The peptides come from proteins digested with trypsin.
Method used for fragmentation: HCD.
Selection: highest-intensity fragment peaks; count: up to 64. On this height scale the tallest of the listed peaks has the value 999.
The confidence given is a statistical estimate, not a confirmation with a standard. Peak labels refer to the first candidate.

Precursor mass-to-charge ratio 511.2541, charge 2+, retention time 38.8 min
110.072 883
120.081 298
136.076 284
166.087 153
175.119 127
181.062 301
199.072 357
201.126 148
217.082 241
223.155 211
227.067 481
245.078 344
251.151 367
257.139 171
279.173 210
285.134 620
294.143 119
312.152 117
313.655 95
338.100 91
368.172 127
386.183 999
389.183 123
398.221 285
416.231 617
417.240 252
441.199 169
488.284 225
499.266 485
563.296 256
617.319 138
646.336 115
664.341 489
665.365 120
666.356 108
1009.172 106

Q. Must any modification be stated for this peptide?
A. No modification to report.

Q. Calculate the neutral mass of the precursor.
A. 1020.494 Da, i.e. (m/z − 1.00728) × 2.

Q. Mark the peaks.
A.
ion	m/z
y1	166.087
y2	279.173
y3	416.231
y4	563.296
y5	664.341
b2	245.078
y3-H2O	398.221
y5-H2O	646.336
b2-H2O	227.067
b4-H2O	441.199
a2	217.082
int(HL-CO)	223.155
int(HL)	251.151
int(FH-CO)	257.139
int(FH)	285.134
int(TFH-H2O)	368.172
int(TFH)	386.183
int(ITFH)	499.266
Imm-H	110.072
Imm-F	120.081

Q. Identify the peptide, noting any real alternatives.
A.
1) EDITFHLF - 99%

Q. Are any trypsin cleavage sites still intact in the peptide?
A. None.

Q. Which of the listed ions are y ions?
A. y1, y2, y3, y4 and y5.